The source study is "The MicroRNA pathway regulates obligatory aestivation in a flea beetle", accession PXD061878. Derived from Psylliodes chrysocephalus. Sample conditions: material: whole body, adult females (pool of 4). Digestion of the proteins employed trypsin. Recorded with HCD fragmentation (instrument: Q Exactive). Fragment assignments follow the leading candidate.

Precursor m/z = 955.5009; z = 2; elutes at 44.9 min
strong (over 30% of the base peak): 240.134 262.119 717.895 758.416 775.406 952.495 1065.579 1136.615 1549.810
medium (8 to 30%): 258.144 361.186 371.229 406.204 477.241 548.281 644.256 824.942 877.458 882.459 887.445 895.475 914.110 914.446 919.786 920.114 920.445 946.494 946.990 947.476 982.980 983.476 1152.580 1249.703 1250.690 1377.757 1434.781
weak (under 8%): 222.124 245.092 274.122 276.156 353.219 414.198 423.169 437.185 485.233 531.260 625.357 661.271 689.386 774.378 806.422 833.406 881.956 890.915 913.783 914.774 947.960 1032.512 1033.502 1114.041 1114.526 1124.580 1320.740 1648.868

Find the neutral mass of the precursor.
Neutral mass: 1908.987 Da; formula: (m/z − 1.00728) × 2.

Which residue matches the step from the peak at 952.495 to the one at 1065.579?
The match is leucine or isoleucine (L/I): gap 113.084, residue mass 113.084.

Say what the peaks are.
y4 = 406.204, y5 +A = 477.241, y6 +A = 548.281, y8 +PL = 758.416, y9 +H = 895.475, y10 +G = 952.495, y11 +L = 1065.579, y12 +A = 1136.615, y13 +I = 1249.703, y13++ = 625.357, y14 +A = 1320.740, y15 +G = 1377.757, y15++ = 689.386, y16 +G = 1434.781, y16++ = 717.895, y17 +N(+0.98) = 1549.810, y17++ = 775.406, y19++ +NV = 881.956, b2 +FN = 262.119, b3 +V = 361.186, b8 = 774.378, b12 = 1152.580, y9-H2O = 877.458, b2-NH3 = 245.092, a12 = 1124.580, p-H2O++ = 946.494, p-NH3++ = 946.990, internal PLAA = 353.219, y19++ 13C = 882.459

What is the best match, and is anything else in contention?
- FNVN(+0.98)GGAIALGHPLAASGSR 99%